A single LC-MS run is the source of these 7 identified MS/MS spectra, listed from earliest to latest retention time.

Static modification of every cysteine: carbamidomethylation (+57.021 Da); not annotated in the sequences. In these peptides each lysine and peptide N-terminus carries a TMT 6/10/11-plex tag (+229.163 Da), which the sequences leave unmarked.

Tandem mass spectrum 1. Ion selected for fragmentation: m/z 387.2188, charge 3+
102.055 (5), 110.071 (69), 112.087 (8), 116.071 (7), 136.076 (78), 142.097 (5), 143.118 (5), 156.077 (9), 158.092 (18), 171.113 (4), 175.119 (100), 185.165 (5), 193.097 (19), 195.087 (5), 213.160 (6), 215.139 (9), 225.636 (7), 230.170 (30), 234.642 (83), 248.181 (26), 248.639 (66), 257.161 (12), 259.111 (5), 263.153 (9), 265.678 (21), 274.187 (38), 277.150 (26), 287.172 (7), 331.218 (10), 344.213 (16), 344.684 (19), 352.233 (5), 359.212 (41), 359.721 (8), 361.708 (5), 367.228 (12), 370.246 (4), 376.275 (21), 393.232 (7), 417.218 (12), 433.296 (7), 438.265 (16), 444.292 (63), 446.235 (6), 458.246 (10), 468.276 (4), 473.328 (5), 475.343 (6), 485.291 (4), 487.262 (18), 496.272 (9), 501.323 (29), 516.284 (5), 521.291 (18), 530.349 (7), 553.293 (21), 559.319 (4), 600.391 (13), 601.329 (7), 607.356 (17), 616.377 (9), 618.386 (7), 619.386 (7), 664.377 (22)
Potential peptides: {"EHGYGLVR": "99%"}
Monoisotopic mass: 1158.6348 Da | Error: -0.2 ppm | Share of listed intensity explained: 57% | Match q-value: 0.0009
Fragment matches: y1 (175.119); y2 (274.187); y4 (444.292); y5 (607.356); y6 (664.377); b1 (359.212); b2 (496.272); b2++ (248.639); b3 (553.293); b3++ (277.150); y1-NH3 (158.092); y2-NH3 (257.161); y3-NH3 (370.246); a1 (331.218); a2 (468.276); internal-GL-CO (143.118); internal-GL (171.113); internal-LV-CO (185.165); internal-HG (195.087); internal-LV (213.160); immonium E (102.055); immonium H (110.071); immonium R-NH3 (112.087); immonium Y (136.076); intact tag (230.170)

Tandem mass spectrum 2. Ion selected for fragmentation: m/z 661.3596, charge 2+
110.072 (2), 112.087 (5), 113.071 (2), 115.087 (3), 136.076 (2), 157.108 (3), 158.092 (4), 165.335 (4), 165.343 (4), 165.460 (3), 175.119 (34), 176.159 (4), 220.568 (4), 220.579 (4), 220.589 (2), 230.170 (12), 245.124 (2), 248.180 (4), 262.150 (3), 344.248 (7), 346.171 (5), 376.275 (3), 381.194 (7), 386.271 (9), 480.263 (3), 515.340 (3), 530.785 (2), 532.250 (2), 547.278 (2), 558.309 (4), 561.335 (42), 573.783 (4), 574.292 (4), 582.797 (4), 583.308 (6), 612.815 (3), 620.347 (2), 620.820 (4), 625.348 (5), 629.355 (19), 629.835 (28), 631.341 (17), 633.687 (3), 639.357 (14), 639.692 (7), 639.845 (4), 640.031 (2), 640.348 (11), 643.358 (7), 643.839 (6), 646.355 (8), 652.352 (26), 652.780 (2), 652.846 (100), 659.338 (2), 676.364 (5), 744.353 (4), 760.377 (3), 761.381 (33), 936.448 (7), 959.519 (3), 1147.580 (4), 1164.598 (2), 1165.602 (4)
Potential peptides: {"RMEDVVTSR": "99%"}
Monoisotopic mass: 1320.7023 Da | Error: +1.8 ppm | Share of listed intensity explained: 59% | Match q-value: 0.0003
Fragment matches: y1 (175.119); y2 (262.150); y5 (561.335); y6 (676.364); y8 (936.448); b1 (386.271); b3 (646.355); b4 (761.381); b4++ (381.194); b6 (959.519); b6++ (480.263); b7++ (530.785); y1-H2O (157.108); y1-NH3 (158.092); y2-NH3 (245.124); y3-NH3 (346.171); y6-NH3 (659.338); b4-NH3 (744.353); precursor-H2O++ (652.352); precursor-NH3++ (652.846); immonium R-NH3 (112.087); intact tag (230.170)

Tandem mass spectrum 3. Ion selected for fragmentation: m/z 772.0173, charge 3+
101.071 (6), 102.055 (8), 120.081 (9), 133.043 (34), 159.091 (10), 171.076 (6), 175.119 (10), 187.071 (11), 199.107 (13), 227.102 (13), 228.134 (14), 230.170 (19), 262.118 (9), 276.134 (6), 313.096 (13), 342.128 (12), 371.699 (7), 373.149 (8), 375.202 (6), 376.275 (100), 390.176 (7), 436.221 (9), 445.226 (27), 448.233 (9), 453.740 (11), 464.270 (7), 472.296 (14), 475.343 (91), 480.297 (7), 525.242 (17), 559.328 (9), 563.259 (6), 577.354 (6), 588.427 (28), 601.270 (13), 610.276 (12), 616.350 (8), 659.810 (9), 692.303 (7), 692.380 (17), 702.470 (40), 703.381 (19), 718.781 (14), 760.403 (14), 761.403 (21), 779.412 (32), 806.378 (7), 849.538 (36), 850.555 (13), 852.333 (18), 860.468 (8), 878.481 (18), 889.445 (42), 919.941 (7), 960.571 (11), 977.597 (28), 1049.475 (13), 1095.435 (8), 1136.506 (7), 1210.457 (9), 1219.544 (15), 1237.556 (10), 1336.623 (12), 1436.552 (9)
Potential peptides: {"AYLDSVPEDGWCEDCLR": "99%"}
Monoisotopic mass: 2313.0245 Da | Error: +2.4 ppm | Share of listed intensity explained: 27% | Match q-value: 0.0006
Fragment matches: y1 (175.119); y3 (448.233); y4 (563.259); y5 (692.303); y6 (852.333); y8 (1095.435); y9 (1210.457); y11 (1436.552); y11++ (718.781); b2 (464.270); b3 (577.354); b4 (692.380); b5 (779.412); b6 (878.481); b5-H2O (761.403); b6-H2O (860.468); internal-PED (342.128); immonium E (102.055); immonium C(cam) (133.043); immonium W (159.091); intact tag (230.170)
Probably mixed in: EISGSGECSTVQFNLVK, charge 3, m/z 771.75; its peaks: y1 (376.275); b2 (472.296); y2 (475.343); b3 (559.328); y3 (588.427); b4 (616.350); y4 (702.470); b5 (703.381); b6 (760.403); y5 (849.538); b7 (889.445); y6 (977.597); b8 (1049.475); b9 (1136.506); b10 (1237.556); b11 (1336.623)

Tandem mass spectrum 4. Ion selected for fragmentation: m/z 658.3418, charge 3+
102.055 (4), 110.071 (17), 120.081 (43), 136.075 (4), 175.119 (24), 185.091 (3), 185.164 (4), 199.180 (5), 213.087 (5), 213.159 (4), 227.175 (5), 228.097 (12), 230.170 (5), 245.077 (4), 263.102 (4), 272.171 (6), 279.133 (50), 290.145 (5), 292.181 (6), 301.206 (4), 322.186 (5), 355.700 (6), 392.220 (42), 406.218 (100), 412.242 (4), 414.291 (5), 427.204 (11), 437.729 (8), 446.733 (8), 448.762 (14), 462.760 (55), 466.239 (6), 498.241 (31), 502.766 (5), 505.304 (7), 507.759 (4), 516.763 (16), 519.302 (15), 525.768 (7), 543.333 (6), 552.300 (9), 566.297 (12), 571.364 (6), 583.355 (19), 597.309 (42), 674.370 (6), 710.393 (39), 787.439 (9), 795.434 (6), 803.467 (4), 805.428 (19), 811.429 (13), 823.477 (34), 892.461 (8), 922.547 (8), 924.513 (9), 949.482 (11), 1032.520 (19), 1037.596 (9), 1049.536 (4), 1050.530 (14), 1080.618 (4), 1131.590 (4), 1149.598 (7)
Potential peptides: {"DILSEFDEPDPTLPR": "90%"}
Monoisotopic mass: 1971.9992 Da | Error: +2.2 ppm | Share of listed intensity explained: 15% | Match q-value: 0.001
Fragment matches: y1 (175.119); y2 (272.171); y5 (583.355); y5++ (292.181); y7 (795.434); b3 (571.364); b5 (787.439); b7 (1049.536); immonium E (102.055); immonium F (120.081); intact tag (230.170)

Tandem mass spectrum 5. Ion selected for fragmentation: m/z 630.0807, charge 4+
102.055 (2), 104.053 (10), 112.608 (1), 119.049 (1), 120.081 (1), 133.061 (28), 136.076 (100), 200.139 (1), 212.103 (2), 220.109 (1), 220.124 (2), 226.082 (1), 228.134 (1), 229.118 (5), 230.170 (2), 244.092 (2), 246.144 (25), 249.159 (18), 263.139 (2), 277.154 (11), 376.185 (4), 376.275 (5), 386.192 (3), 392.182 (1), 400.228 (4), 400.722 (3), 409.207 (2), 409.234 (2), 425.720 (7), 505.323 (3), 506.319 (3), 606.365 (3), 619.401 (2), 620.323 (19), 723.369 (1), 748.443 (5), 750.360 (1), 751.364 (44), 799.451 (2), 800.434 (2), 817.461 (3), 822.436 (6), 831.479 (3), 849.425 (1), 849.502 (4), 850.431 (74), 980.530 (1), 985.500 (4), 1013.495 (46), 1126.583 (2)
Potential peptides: {"LYLETMENIYSNPNTEK": "99%"}
Monoisotopic mass: 2516.2874 Da | Error: +2.5 ppm | Share of listed intensity explained: 32% | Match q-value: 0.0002
Fragment matches: y1 (376.275); y2 (505.323); y3 (606.365); y5 (817.461); y5++ (409.234); b2 (506.319); b3 (619.401); b4 (748.443); b6 (980.530); y5-H2O (799.451); y5-NH3 (800.434); y5-H2O++ (400.228); y5-NH3++ (400.722); b5-H2O (831.479); immonium E (102.055); immonium M (104.053); immonium Y (136.076); intact tag (230.170)

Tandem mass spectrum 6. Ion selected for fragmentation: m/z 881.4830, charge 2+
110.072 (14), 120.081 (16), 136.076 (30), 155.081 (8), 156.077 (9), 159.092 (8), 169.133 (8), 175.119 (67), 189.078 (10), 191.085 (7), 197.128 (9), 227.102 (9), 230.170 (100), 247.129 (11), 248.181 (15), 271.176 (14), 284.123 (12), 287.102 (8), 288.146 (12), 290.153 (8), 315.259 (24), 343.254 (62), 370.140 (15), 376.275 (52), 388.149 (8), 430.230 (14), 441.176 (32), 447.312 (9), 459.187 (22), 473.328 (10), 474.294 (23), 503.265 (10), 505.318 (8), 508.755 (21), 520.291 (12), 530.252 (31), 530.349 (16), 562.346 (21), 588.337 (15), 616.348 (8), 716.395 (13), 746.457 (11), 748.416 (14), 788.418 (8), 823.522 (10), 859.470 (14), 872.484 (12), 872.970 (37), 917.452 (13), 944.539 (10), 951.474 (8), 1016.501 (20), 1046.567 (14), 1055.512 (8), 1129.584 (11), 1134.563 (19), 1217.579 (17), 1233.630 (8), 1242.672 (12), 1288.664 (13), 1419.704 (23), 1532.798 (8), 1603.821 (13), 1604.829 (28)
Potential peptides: {"LMNQGNELITMLR": "99%"}
Monoisotopic mass: 1760.9480 Da | Error: +2.0 ppm | Share of listed intensity explained: 43% | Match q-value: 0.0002
Fragment matches: y1 (175.119); y4 (520.291); y6 (746.457); y9 (1046.567); y11 (1288.664); y12 (1419.704); b1 (343.254); b2 (474.294); b3 (588.337); b4 (716.395); b7 (1016.501); b8 (1129.584); b9 (1242.672); y2-NH3 (271.176); y4-NH3 (503.265); y5-NH3 (616.348); a1 (315.259); precursor-NH3++ (872.970); intact tag (230.170)

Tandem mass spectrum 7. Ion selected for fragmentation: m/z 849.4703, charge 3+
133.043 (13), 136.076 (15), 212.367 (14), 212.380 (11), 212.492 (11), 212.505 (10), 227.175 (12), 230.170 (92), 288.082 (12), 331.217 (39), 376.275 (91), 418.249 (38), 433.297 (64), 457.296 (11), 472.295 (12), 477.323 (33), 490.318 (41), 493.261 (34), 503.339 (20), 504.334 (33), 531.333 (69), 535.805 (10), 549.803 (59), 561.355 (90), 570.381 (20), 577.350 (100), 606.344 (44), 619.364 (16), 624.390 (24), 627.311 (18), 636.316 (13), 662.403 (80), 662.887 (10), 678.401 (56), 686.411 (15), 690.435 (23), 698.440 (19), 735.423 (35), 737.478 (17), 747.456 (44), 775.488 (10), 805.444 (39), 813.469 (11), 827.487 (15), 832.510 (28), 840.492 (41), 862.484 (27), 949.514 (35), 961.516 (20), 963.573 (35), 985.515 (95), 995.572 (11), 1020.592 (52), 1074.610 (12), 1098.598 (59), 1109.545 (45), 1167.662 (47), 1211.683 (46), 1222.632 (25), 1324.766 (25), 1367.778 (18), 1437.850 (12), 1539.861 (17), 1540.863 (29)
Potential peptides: {"VQIQDGDILLLCSDGLSNK": "99%"}
Monoisotopic mass: 2545.3827 Da | Error: +2.5 ppm | Share of listed intensity explained: 40% | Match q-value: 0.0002
Fragment matches: y1 (376.275); y2 (490.318); y3 (577.350); y4 (690.435); y5 (747.456); y6 (862.484); y7 (949.514); y8 (1109.545); y9 (1222.632); b2 (457.296); b3 (570.381); b4 (698.440); b5 (813.469); b7 (985.515); b8 (1098.598); b9 (1211.683); b10 (1324.766); b11 (1437.850); internal-DGD (288.082); immonium C(cam) (133.043); intact tag (230.170)
Probably mixed in: TSIFGPELFTK, charge 2, m/z 849.50; its peaks: b2 (418.249); y2 (477.323); b3 (531.333); y3 (624.390); b4 (678.401); b5 (735.423); y4 (737.478); b7 (961.516); y6 (963.573); y7 (1020.592); b8 (1074.610); y8 (1167.662); y10 (1367.778)

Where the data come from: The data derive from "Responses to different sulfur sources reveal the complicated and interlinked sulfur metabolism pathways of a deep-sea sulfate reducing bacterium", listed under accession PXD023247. The sample was obtained from Oceanidesulfovibrio marinus. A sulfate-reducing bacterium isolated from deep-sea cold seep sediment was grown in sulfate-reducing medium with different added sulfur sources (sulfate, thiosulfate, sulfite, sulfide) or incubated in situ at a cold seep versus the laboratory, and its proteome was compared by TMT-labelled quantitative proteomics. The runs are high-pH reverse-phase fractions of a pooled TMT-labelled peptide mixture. Experimental condition: run type: fraction series; strain: CS1; material: cells. Proteins were cut into peptides with trypsin. Spectra were acquired by HCD fragmentation; the instrument was Q Exactive Plus.